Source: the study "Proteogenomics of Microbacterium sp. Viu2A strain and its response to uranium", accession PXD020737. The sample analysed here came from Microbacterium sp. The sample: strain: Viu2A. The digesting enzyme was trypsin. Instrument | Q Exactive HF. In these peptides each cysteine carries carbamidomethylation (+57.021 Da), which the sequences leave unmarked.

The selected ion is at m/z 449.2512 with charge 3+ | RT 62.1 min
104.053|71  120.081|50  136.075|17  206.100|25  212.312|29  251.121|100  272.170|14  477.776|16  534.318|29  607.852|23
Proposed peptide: MFLEQAVVRPR, 90%
PTMs: none | Calculated monoisotopic mass: 1344.7336 Da | Share of listed intensity explained: 81% | Bond coverage: 4 of 10 | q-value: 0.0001 | Measured neutral mass: 1344.732 Da | Order taken from the database: E4-R9, P10-R11
Ions assigned: y2 (272.170), y8++ (477.776), y9++ (534.318), y10++ (607.852), a2 (251.121), imm M (104.053), imm F (120.081)